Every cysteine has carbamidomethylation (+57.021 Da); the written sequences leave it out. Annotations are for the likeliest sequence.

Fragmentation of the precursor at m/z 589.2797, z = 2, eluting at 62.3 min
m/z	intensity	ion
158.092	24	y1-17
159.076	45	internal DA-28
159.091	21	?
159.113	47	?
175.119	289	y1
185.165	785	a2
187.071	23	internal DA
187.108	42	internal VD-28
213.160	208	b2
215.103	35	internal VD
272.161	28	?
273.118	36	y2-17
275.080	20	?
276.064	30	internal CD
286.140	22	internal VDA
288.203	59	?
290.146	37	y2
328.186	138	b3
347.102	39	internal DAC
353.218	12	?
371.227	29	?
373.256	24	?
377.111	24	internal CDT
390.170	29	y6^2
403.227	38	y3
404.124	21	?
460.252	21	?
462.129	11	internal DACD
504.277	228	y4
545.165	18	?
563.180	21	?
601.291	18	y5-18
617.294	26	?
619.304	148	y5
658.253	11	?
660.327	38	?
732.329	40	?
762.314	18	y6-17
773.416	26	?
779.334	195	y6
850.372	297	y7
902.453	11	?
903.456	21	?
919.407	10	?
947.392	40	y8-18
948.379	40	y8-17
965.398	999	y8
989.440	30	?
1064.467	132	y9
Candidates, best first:
1. LVDACDTIDR, probability 0.99
Mods: only the fixed ones
Calculated monoisotopic mass: 1176.5445 Da
Precursor error: +0.3 ppm
Cleavages seen: 9 of 9
Protein: Threonine--tRNA ligase (thrS, Q9I099)
Species: Pseudomonas aeruginosa
Precursor neutral mass: 1176.545 Da

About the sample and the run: This sample is of Pseudomonas aeruginosa PAO1 origin. Sample details: material: cells; medium: M9 minimal medium; time: 16 h (mid-log phase). For digestion, trypsin was used. Instrument: Q Exactive.